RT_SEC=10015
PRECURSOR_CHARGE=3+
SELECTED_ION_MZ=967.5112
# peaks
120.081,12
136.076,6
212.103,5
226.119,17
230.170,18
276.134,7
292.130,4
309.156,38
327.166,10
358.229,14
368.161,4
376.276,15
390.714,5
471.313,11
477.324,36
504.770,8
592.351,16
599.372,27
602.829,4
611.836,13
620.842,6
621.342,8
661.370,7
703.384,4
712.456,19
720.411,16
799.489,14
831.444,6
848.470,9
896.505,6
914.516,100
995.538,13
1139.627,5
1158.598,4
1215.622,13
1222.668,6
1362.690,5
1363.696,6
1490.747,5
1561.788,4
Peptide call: [+229.1629]-QLQLSDPQTVAGAFGYFQQDTK[+229.1629]
Conf.: 99%
Mods: a TMT 6/10/11-plex tag on the N-terminus and a TMT 6/10/11-plex tag on K22
Chemical formula: C125[13C]8H204N30[15N]2O40
Theoretical neutral mass: 2899.5122 Da
Precursor error: -0.1 ppm
Share of listed intensity explained: 88%
Cleavages seen: 18 of 21
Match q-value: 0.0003
Protein's organism: Homo sapiens
Precursor neutral mass: 2899.512 Da
Order not fixed by the main ion series: P7-Q8, T9-V10, G12-A13
Marked peaks: 120.081 [immonium F], 136.076 [immonium Y], 226.119 [internal PQ], 230.170 [whole tag], 276.134 [internal FQ], 309.156 [internal PQT-H2O], 327.166 [internal PQT], 358.229 [b1+], 368.161 [internal FGY], 376.276 [y1+], 471.313 [b2+], 477.324 [y2+], 592.351 [y3+], 599.372 [b3+], 703.384 [y4-NH3+], 712.456 [b4+], 720.411 [y4+], 799.489 [b5+], 831.444 [y5-NH3+], 848.470 [y5+], 896.505 [b6-H2O+], 914.516 [b6+], 995.538 [y6+], 1139.627 [b8+], 1158.598 [y7+], 1215.622 [y8+], 1222.668 [b9-H2O+], 1362.690 [y9+], 1363.696 [y9+ isotope], 1490.747 [y11+], 1561.788 [y12+]

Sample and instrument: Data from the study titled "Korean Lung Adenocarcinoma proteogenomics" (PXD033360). Sample source (organism): Homo sapiens. Experimental condition: material: lung tissue; clinical group: never-smoker lung adenocarcinoma without EGFR or ALK alteration; extract: tryptic peptides, high-pH reversed-phase fraction, global proteome; fraction: 6. Digestion: trypsin. The instrument was Q Exactive, and the fragmentation method was HCD.